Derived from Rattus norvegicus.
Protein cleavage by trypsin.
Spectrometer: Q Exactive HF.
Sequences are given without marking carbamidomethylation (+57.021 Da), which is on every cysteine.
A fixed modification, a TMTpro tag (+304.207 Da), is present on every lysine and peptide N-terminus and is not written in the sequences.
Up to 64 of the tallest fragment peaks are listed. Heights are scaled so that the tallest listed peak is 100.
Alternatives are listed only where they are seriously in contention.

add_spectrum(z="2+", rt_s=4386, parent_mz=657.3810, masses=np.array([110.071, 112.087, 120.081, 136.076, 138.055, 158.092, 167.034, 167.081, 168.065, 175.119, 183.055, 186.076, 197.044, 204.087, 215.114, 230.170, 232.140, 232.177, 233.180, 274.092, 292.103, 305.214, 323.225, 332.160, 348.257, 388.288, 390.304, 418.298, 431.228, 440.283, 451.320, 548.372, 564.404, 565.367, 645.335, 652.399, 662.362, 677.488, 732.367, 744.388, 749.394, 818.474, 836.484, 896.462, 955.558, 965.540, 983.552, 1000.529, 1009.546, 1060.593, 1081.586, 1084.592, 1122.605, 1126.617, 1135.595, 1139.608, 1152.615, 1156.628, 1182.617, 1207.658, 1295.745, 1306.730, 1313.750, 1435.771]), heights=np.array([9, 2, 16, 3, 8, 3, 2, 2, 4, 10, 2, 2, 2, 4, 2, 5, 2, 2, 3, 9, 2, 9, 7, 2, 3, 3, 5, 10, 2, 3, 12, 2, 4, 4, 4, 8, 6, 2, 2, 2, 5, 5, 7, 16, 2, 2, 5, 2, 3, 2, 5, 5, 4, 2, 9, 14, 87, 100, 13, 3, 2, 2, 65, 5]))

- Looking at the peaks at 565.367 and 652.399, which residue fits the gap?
  Between the peaks lies a gap of 87.032, matching serine (S), for which the residue mass is 87.032.

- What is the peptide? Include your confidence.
  #1 IFSPSFVGR	99%

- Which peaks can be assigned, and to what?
  112.087 imm R-NH3, 120.081 imm F, 158.092 y1-NH3, 175.119 y1, 215.114 y2-NH3, 232.140 y2, 305.214 whole tag, 332.160 internal FSP, 390.304 a1, 418.298 b1, 431.228 internal PSFV, 565.367 b2, 645.335 y6-NH3, 652.399 b3, 662.362 y6, 732.367 y7-NH3, 749.394 y7, 818.474 b5-H2O, 836.484 b5, 896.462 y8, 955.558 a6, 965.540 b6-H2O, 983.552 b6, 1313.750 precursor

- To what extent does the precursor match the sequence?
  theoretical_mz=657.3805; error=+0.8 ppm.

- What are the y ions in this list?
  y1, y2, y6, y7 and y8.

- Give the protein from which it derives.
  Myotubularin related protein 10 (Mtmr10, G3V810), residues 273 to 281.